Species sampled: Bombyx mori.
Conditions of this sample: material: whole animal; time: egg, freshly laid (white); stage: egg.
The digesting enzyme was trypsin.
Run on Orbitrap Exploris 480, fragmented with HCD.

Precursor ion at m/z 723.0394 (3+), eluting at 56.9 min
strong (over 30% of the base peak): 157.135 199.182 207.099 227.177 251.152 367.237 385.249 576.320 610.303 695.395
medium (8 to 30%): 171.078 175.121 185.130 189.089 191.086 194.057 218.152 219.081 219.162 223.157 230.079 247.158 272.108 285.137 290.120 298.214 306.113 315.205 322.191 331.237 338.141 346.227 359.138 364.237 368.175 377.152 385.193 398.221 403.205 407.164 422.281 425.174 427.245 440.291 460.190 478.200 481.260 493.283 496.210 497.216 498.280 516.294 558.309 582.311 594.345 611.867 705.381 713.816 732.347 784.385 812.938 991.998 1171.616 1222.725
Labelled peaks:
m/z 157.14: a2
m/z 185.13: b2
m/z 218.15: y2
m/z 331.24: y3
m/z 498.28: y9-17^2
m/z 611.87: y11^2
m/z 812.94: y15^2
m/z 992.00: y18^2
m/z 1222.73: y11
Proposed sequence: AINDEGESEPLKTDHSIIAK
How sure: probable, 90%
Modifications: none
Elemental formula: C92H151N25O35
Precursor mass error: +7.3 ppm
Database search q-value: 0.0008
Taxon: Bombyx mori
Observed mass: 2166.096 Da